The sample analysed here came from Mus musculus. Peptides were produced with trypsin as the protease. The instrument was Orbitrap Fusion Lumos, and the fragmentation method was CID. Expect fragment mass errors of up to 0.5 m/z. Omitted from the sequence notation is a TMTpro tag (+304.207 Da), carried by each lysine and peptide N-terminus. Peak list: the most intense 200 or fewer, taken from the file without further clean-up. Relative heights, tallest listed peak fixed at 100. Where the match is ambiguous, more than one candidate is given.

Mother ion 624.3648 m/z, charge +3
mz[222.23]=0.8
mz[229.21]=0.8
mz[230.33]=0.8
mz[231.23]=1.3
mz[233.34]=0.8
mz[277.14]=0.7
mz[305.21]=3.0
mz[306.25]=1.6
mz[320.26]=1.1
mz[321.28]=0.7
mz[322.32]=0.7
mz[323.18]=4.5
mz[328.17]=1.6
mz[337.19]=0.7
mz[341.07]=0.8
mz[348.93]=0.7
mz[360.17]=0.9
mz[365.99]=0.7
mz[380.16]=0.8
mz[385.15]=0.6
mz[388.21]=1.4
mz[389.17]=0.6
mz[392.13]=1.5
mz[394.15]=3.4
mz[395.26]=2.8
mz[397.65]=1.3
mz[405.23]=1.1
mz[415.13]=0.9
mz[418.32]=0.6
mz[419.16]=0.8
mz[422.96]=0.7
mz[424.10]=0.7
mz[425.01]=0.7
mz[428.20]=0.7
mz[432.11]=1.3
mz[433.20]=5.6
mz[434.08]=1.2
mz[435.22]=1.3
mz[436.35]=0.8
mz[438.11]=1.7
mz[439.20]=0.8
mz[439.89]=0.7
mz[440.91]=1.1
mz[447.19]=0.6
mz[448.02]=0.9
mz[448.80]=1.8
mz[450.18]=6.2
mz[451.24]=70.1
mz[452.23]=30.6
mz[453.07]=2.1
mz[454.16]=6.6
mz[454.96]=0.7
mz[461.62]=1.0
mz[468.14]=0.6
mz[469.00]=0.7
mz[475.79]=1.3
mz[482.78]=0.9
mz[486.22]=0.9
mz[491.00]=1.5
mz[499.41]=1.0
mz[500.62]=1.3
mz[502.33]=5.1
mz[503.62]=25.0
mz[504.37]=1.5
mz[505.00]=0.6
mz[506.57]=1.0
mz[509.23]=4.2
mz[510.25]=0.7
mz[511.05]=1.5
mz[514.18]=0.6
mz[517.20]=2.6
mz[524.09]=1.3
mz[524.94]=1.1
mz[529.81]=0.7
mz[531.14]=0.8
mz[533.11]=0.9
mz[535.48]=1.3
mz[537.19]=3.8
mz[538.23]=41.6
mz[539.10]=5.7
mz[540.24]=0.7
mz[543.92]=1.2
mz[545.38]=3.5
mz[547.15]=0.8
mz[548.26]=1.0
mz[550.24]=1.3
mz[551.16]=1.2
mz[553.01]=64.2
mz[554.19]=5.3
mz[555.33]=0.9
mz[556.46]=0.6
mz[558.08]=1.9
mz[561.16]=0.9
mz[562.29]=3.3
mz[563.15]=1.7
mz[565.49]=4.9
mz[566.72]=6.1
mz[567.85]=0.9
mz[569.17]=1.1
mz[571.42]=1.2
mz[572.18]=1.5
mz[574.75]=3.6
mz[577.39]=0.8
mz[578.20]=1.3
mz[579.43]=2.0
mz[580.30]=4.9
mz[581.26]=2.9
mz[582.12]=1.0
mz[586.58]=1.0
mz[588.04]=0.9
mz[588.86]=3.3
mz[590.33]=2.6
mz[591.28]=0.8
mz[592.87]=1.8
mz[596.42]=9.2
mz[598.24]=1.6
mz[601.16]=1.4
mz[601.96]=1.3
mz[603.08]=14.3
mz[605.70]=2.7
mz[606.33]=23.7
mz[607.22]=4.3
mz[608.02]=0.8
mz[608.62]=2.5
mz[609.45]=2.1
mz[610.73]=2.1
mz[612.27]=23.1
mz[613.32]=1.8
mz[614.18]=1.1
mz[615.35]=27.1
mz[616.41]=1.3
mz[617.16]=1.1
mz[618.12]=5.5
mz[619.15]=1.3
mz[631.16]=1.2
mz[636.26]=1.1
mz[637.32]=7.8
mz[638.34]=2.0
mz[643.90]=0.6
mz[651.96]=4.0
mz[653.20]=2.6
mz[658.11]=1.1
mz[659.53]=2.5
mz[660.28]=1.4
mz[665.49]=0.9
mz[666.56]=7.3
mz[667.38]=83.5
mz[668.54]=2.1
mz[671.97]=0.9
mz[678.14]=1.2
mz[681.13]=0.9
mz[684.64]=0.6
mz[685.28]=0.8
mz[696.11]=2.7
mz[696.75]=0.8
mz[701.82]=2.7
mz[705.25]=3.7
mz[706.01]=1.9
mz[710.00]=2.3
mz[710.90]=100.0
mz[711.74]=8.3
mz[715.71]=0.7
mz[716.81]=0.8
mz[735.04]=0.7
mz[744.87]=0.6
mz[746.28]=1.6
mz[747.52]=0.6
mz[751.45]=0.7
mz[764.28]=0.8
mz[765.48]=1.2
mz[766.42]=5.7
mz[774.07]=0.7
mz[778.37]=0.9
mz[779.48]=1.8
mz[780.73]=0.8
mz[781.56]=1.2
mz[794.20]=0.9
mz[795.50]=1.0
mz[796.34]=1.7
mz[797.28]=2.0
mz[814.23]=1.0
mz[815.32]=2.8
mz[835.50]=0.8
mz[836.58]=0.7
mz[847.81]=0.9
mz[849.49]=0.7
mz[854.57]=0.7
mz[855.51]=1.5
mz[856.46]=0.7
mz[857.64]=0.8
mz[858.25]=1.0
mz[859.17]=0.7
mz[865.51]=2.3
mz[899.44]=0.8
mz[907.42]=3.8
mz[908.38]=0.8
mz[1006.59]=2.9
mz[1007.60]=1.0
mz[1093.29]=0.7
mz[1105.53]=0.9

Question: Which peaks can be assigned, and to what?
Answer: y1 451.24, y2 538.23, y3 637.32, y4 766.42, y5 865.51, y8(2+) 574.75, b6 907.42, b6(2+) 454.16, b7 1006.59, b7(2+) 503.62, b8(2+) 553.01, b10(2+) 667.38, b11(2+) 710.90, b4-H2O 705.25, y2+i 539.10, y3+i 638.34, b6+i 908.38, b7+i 1007.60

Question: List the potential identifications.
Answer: AAM[Oxidation]EALVVEVSK
Conf.: very strong, 99%

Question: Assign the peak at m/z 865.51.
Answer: The identity of the m/z 865.51 peak is y5: the last 5 residues (VEVSK), charge 1+.